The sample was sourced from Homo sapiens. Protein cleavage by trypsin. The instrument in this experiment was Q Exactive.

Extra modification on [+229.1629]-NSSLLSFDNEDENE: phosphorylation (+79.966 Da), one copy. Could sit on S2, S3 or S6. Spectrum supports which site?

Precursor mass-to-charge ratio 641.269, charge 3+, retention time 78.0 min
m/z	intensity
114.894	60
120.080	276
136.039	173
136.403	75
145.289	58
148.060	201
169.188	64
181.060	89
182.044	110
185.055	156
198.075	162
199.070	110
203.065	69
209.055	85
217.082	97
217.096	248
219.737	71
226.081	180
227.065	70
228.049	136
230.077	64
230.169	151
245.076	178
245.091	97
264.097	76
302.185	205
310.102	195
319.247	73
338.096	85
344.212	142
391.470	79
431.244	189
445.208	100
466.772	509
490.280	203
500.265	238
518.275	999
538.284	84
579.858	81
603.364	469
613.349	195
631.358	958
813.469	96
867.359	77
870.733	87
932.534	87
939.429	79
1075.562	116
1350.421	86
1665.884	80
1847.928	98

When tested against b3+ at 518.275 and b4+ at 631.358, the placement at S6 holds and the placement at S3 does not. Ion evidence (b2+ at 431.244, b3+ at 518.275 and b4+ at 631.358) fits S6, not S2. Localized to S6: [+229.1629]-NSSLLS[+79.9663]FDNEDENE.

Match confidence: confident
Fragment assignments:
| m/z | ion |
|---|---|
| 120.080 | immonium F |
| 148.060 | y1+ |
| 230.077 | DN internal |
| 230.169 | whole tag |
| 245.076 | y2-NH3+ |
| 344.212 | b1+ |
| 431.244 | b2+ |
| 490.280 | a3+ |
| 500.265 | b3-H2O+ |
| 518.275 | b3+ |
| 603.364 | a4+ |
| 613.349 | b4-H2O+ |
| 631.358 | b4+ |
| 813.469 | b6-H3PO4+ |
| 1075.562 | b8-H3PO4+ |